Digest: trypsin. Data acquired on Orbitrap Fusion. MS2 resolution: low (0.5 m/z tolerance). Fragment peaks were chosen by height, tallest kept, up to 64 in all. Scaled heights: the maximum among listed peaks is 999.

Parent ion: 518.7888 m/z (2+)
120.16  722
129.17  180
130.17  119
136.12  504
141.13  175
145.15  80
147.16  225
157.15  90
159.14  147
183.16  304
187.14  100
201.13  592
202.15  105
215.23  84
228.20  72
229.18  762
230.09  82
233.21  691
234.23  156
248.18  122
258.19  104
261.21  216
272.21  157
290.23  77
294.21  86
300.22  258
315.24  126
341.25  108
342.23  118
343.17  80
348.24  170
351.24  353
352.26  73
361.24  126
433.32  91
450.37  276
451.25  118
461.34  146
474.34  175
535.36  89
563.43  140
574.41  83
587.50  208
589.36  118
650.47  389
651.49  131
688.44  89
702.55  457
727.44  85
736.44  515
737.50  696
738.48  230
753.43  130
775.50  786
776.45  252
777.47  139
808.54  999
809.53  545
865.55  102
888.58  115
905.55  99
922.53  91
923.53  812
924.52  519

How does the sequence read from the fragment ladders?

The neutral mass is 1035.563 Da for the 2+ precursor at m/z 518.7888.

Here is the y series, read from the C-terminus and starting from water plus a proton (19.018):
y1 147.16: +128.14 = K/Q
y2 294.21: +147.05 = F
y3 351.24: +57.03 = G
y4 450.37: +99.13 = V
y5 563.43: +113.06 = L/I
y6 650.47: +87.04 = S
y7 737.50: +87.03 = S
y8 808.54: +71.04 = A
y9 923.53: +114.99 = D
The last y ion falls 113.04 short of MH+, which corresponds to L/I

For the b series, read from the N-terminus and start from a proton (1.007):
b2 229.18: +228.17 = a gap that could be D + L/I, or E + V, or M + P, or N + N
b3 300.22: +71.04 = A
b5 474.34: +174.12 = a mass that would fit S + S
b6 587.50: +113.16 = L/I

Answer: the peptide is LDASSIVGFK, with calculated mass 1035.560 Da. The steps do not tell L from I or K from Q, so the letters chosen there are not shown by the ladders.

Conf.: confident
Annotated peaks: [(120.16, "imm(F)"), (129.17, "y1-H2O"), (147.16, "y1"), (201.13, "a2"), (229.18, "b2"), (272.21, "a3"), (294.21, "y2"), (300.22, "b3"), (351.24, "y3"), (352.26, "y3 13C"), (433.32, "y4-NH3"), (450.37, "y4"), (474.34, "b5"), (563.43, "y5"), (587.50, "b6"), (650.47, "y6"), (651.49, "y6 13C"), (737.50, "y7"), (738.48, "y7 13C"), (808.54, "y8"), (809.53, "y8 13C"), (905.55, "y9-H2O"), (923.53, "y9"), (924.52, "y9 13C")]